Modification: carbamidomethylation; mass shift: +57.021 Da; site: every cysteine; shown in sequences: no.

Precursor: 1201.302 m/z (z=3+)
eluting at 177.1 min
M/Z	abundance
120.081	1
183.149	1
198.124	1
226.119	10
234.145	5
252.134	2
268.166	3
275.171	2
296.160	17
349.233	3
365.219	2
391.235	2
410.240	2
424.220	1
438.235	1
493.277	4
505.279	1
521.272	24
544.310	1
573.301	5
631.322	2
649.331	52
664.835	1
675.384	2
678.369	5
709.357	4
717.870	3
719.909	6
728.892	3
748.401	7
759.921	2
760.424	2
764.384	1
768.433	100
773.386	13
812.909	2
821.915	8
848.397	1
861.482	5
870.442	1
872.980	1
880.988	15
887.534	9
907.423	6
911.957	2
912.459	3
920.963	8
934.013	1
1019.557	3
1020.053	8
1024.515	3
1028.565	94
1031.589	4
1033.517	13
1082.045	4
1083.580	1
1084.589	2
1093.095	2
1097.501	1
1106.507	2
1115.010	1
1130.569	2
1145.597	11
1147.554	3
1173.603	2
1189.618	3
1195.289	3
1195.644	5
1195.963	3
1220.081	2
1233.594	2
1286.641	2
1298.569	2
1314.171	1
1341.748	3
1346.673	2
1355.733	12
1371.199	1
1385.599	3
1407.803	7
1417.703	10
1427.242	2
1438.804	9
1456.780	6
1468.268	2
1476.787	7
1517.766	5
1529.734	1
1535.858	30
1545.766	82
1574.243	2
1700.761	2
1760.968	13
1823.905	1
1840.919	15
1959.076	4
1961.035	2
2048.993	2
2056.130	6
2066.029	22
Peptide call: LGSDFGSSRPAASLAQPPTPQPPPVNGILVPNGFSK picked at isotope +1 (fairly high)
Modified residues: none | Explained intensity: 84% | Backbone bonds with an ion: 18 of 35 | Observed mass: 3600.884 Da (M+1 peak)
Peak labels: 120.081 = imm F; 198.124 = QP-CO internal; 226.119 = QP internal; 234.145 = y_2; 296.160 = PPT internal; 391.235 = PPPV internal; 410.240 = LAQP internal; 424.220 = QPPT internal; 438.235 = y_4; 505.279 = PPPVN internal; 521.272 = PPTPQ internal; 631.322 = y_6-H2O; 649.331 = y_6; 664.835 = b_14-H2O++; 709.357 = b_15++; 719.909 = y_14++; 748.401 = y_7; 759.921 = y_15-NH3++; 760.424 = y_15-NH3++ isotope; 764.384 = b_16-H2O++; 768.433 = y_15++; 773.386 = b_16++; 812.909 = b_17-H2O++; 821.915 = b_17++; 861.482 = y_8; 870.442 = b_18++; 880.988 = y_17++; 907.423 = b_9; 911.957 = b_19-H2O++; 912.459 = b_19-H2O++ isotope; 920.963 = b_19++; 1019.557 = y_20-H2O++; 1020.053 = y_20-NH3++; 1024.515 = b_21-H2O++; 1028.565 = y_20++; 1031.589 = y_10; 1033.517 = b_21++; 1082.045 = b_22++; 1083.580 = y_21-H2O++; 1130.569 = b_23++; 1195.289 = precursor-NH3+++; 1233.594 = b_13; 1314.171 = b_27++; 1341.748 = y_13; 1346.673 = b_14; 1417.703 = b_15; 1427.242 = b_29++; 1438.804 = y_14; 1468.268 = b_30-NH3++; 1476.787 = b_30++; 1517.766 = a_16; 1535.858 = y_15; 1545.766 = b_16; 1760.968 = y_17; 1823.905 = b_19-NH3; 1840.919 = b_19; 1959.076 = y_19; 2048.993 = b_21-NH3; 2056.130 = y_20; 2066.029 = b_21

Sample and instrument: Source species: Homo sapiens. Sample details: material: cells; strain: 143B.TK- and its rho0 derivative (mixed); method: SILAC labelling, Q Exactive; silac mix: rho0 cells versus parental 143B.TK- cells. Protease used: trypsin. Fragmentation technique: HCD.